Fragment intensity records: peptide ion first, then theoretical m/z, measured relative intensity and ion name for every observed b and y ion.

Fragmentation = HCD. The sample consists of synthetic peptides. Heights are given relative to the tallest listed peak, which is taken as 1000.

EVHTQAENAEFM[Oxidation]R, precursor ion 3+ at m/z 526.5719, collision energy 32
(175.119 180) [y1], (229.118 20) [b2], (235.115 110) [y3^2]
(298.145 40) [b5^2], (299.636 10) [y4^2], (322.154 190) [y2]
(333.664 50) [b6^2], (335.155 40) [y5^2], (366.177 170) [b3]
(392.176 30) [y6^2], (398.185 60) [b7^2], (455.207 70) [b8^2]
(467.225 110) [b4], (469.223 1000) [y3], (490.725 70) [b9^2]
(595.283 240) [b5], (598.265 590) [y4], (666.321 340) [b6]
(669.302 250) [y5], (675.299 10) [y11^2], (783.345 220) [y6]
(795.363 220) [b7], (909.406 120) [b8], (912.388 20) [y7]
(980.443 40) [b9]

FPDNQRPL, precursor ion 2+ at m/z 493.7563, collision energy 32
(132.102 40) [y1], (229.155 90) [y2], (245.128 50) [b2]
(360.155 20) [b3], (385.256 70) [y3], (420.222 1000) [y7^2]
(513.314 90) [y4], (627.357 380) [y5], (742.384 740) [y6]
(839.437 320) [y7]

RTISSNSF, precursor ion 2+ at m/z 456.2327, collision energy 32
(166.086 970) [y1], (253.118 320) [y2], (258.156 70) [b2]
(371.240 270) [b3], (373.693 70) [b7^2], (458.272 320) [b4]
(545.304 380) [b5], (659.347 1000) [b6], (746.379 370) [b7]

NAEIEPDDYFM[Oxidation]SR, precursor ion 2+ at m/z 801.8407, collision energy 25
(186.087 420) [b2], (262.151 20) [y2], (315.130 570) [b3]
(409.186 30) [y3], (428.214 270) [b4], (523.716 130) [y8^2]
(556.255 40) [y4], (557.257 210) [b5], (588.237 20) [y9^2]
(709.301 30) [y11^2], (719.318 50) [y5], (834.345 40) [y6]
(949.372 20) [y7], (1046.425 1000) [y8], (1047.427 400) [b9]
(1175.467 430) [y9], (1288.551 220) [y10], (1417.594 50) [y11]